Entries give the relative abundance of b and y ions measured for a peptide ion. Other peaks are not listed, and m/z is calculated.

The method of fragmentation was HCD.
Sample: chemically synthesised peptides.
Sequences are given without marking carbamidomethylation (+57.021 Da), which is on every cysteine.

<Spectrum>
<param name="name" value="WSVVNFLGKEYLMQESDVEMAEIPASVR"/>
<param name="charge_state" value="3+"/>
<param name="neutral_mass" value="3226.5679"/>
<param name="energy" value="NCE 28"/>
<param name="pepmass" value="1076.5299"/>
<mz_values>175.119 274.119 274.187 361.219 373.187 472.255 529.309 642.393 733.367 771.436 842.473 846.451 848.432 956.469 973.514 1034.490 1102.556 1160.610 1191.569 1201.625 1316.651 1321.646 1323.673 1403.683 1436.757 1567.798 1660.785 1695.856</mz_values>
<intensity_values>22 11 5 5 18 6 100 31 5 32 40 5 5 4 41 5 50 5 8 15 10 3 11 16 8 5 5 4</intensity_values>
<ion>"y1" "b2" "y2" "y3" "b3" "b4" "y5" "y6" "b6" "y7" "y8" "b7" "b14 2+" "b16 2+" "y9" "y18 2+" "y10" "b10" "y21 2+" "y11" "y12" "y23 2+" "b11" "y13" "b12" "b13" "y15" "b14"</ion>
</Spectrum>

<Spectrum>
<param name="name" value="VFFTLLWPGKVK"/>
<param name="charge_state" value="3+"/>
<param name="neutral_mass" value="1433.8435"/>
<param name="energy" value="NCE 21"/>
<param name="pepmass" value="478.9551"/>
<mz_values>147.113 246.181 247.144 264.679 357.719 394.213 414.261 431.298 470.803 495.260 521.326 528.350 594.861 608.344 668.395 714.430 721.428 827.514 907.508 940.598 1041.646</mz_values>
<intensity_values>2 1 23 19 6 2 1 3 4 1 10 47 100 5 41 12 8 5 1 3 1</intensity_values>
<ion>"y1" "y2" "b2" "y5 2+" "y6 2+" "b3" "y7 2+" "y4" "y8 2+" "b4" "y9 2+" "y5" "y10 2+" "b5" "y11 2+" "y6" "b6" "y7" "b7" "y8" "y9"</ion>
</Spectrum>

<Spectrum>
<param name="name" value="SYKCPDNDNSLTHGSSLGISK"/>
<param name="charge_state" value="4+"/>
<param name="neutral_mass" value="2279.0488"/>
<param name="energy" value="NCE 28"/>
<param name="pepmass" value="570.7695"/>
<mz_values>147.113 234.145 251.103 270.118 318.644 347.229 376.158 379.198 404.250 433.179 443.243 490.693 493.767 517.334 539.228 547.714 550.309 581.283 591.230 593.825 604.366 634.627 650.846 677.325 691.398 708.360 731.680 748.420 751.308 765.381 822.895 865.351 871.421 882.368 885.479 951.437 980.378 986.527 1099.611</mz_values>
<intensity_values>9 21 21 1 1 2 9 3 10 5 24 5 20 3 23 1 18 7 3 39 3 13 44 100 5 37 14 26 9 31 5 2 34 1 12 10 3 10 2</intensity_values>
<ion>"y1" "y2" "b2" "b4 2+" "b5 2+" "y3" "b6 2+" "b3" "y4" "b7 2+" "y9 2+" "b8 2+" "y10 2+" "y5" "b4" "b9 2+" "y11 2+" "y17 3+" "b10 2+" "y12 2+" "y6" "y18 3+" "y13 2+" "y19 3+" "y7" "y14 2+" "y20 3+" "y8" "b6" "y15 2+" "y16 2+" "b7" "y17 2+" "b16 2+" "y9" "y18 2+" "b8" "y10" "y11"</ion>
</Spectrum>